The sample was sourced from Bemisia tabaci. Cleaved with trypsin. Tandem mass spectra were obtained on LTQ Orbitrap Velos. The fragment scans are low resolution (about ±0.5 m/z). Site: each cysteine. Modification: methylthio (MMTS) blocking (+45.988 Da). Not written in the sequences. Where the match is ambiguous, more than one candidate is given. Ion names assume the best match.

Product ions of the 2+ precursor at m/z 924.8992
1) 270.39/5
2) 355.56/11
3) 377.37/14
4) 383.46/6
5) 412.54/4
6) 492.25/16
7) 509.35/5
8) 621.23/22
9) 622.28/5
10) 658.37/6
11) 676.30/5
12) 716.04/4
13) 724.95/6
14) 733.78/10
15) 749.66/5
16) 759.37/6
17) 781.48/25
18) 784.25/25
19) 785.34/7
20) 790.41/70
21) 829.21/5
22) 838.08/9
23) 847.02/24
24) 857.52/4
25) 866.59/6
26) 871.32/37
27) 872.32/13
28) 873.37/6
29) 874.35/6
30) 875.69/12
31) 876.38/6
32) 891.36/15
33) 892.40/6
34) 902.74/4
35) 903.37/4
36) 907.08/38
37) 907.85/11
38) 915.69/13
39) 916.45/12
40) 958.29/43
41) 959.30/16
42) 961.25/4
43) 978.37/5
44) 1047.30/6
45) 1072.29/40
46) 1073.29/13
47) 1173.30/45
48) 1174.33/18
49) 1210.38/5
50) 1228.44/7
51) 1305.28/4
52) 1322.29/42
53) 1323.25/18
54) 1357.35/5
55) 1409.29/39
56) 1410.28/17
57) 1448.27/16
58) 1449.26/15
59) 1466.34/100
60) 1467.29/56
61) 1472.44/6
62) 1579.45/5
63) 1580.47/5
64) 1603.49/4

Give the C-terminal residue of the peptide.
R (arginine).

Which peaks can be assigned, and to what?
ion	m/z
y3 +MAR	377.37
y4 +D	492.25
y5 +E	621.23
y6 +Y	784.25
y7 +S	871.32
y8 +S	958.29
y9 +N	1072.29
y10 +T	1173.30
y11 +C	1322.29
y12 +S	1409.29
y13 +G	1466.34
y13 2+	733.78
y14 +I	1579.45
y14 2+	790.41
y15 2+ +L	847.02
y16 2+ +G	875.69
b7	676.30
b9 +TN	891.36
b10 +S	978.37
b12 +SY	1228.44
b13 +E	1357.35
b14 +D	1472.44
b15 +M	1603.49
y11-NH3	1305.28
y14-H2O 2+	781.48
b6-H2O	509.35
b7-H2O	658.37
b8-H2O	759.37
b10-NH3	961.25
b11-H2O	1047.30
b12-H2O	1210.38
prec-H2O 2+	915.69
y5 13C	622.28
y6 13C	785.34
y7 13C	872.32
b9 13C	892.40
y8 13C	959.30
y9 13C	1073.29
y10 13C	1174.33
y11 13C	1323.25
y12 13C	1410.28
y13 13C	1467.29
y14 13C	1580.47

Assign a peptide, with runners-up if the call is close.
#1 VGLIGSCTNSSYEDMAR	confident

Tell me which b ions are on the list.
b7, b9, b10, b12, b13, b14 and b15.

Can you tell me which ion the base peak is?
The peak at m/z 1466.34 is assigned to y13, which represents the last 13 residues (GSCTNSSYEDMAR), charge 1+.

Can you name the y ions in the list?
y3, y4, y5, y6, y7, y8, y9, y10, y11, y12, y13, y14, y15 and y16.